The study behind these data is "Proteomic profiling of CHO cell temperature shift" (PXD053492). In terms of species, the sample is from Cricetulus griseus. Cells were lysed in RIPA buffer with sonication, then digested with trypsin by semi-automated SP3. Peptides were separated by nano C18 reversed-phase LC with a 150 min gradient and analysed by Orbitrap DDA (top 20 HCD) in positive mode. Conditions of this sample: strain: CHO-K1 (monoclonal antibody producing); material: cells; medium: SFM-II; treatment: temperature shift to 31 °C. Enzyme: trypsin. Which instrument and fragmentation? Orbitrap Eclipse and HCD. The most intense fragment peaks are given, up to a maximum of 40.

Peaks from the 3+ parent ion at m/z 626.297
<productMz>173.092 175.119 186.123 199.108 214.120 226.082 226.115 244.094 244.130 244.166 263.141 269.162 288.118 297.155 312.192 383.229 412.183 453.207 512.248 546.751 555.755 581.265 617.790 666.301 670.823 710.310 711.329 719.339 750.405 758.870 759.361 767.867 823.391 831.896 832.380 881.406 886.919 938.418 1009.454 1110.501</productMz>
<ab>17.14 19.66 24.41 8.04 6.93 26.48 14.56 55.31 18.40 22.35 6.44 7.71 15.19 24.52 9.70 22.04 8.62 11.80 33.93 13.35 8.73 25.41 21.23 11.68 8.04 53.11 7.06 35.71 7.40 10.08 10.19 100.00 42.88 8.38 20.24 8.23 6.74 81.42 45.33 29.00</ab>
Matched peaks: 670.823 = y_12(2+) | 719.339 = y_13(2+) | 767.867 = y_14(2+) | 512.248 = y_14(3+) | 244.094 = b_2 | 186.123 = y_2-H2O | 581.265 = y_5-NH3 | 758.870 = y_14-H2O(2+) | 759.361 = y_14-NH3(2+) | 226.082 = b_2-H2O
Match: ENVPPGPEVC(+57.02)ISHQEGK
Confidence: probable, 90%
Elemental formula: C79H125N23O28S | Theoretical neutral mass: 1875.8785 Da | Bonds covered: 4 of 16 | From protein: LIM domain and actin binding 1 (Lima1, G3HX69) | Order taken from the database: E1-N2, G6-K17
Looks chimeric with: AATADLEQYDR (2+), giving 175.119 = y_1 | 244.130 = b_3 | 453.207 = y_3 | 710.310 = y_5 | 823.391 = y_6 | 938.418 = y_7 | 1009.454 = y_8 | 1110.501 = y_9